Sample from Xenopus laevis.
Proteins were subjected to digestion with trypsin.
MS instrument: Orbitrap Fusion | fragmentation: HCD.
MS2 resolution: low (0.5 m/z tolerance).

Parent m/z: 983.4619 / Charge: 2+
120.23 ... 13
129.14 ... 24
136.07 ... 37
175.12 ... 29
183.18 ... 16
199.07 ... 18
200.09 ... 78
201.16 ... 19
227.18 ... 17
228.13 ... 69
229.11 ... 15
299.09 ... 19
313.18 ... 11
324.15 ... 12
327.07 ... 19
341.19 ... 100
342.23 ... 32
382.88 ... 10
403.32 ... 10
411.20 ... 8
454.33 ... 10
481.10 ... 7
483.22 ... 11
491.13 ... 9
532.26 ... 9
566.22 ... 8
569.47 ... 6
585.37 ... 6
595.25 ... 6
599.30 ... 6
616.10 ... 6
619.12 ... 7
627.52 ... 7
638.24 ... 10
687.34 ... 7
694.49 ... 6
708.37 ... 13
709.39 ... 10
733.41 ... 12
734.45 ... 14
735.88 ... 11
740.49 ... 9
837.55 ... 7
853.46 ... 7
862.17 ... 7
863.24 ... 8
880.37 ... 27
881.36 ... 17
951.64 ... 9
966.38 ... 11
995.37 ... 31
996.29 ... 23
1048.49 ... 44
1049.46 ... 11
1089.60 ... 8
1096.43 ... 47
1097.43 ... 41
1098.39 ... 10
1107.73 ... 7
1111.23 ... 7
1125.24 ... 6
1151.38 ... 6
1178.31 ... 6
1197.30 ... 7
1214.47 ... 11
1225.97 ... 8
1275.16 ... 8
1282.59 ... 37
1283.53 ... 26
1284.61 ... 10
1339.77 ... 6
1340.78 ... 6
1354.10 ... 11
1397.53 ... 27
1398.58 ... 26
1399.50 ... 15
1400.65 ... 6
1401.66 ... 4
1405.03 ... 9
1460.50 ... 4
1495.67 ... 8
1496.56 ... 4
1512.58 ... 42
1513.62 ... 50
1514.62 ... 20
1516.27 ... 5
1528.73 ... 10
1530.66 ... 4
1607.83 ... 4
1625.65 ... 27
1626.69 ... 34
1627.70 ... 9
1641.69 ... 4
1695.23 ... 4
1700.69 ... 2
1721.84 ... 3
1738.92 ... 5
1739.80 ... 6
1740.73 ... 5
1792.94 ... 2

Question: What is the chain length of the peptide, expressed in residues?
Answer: Number of residues: 16.

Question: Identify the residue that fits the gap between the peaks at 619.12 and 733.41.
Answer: Subtraction gives 114.29, which matches the residue mass of asparagine (N) (114.04).

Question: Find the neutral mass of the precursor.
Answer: Neutral mass: 1964.909 Da; formula: (m/z − 1.00728) × 2.

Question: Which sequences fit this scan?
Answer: NLLLDDWTDFNSEIDR
Chance of being right: 99%

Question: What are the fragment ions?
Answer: [(341.19, "b3"), (200.09, "a2"), (228.13, "b2"), (1096.43, "y9"), (1512.58, "y12"), (1097.43, "y9 M+1"), (1282.59, "y10"), (1626.69, "y13 M+1"), (995.37, "y8"), (175.12, "y1"), (1397.53, "y11"), (1625.65, "y13"), (880.37, "y7"), (1283.53, "y10 M+1"), (1398.58, "y11 M+1"), (996.29, "y8 M+1"), (881.36, "y7 M+1"), (120.23, "imm F"), (733.41, "y6"), (324.15, "b3-17"), (313.18, "a3"), (454.33, "b4"), (403.32, "y3"), (532.26, "y4"), (1495.67, "y12-17"), (619.12, "y5"), (853.46, "b7-17"), (569.47, "b5"), (1496.56, "y12-17 M+1"), (1721.84, "y14-17")]

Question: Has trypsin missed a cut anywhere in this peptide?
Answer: No missed sites.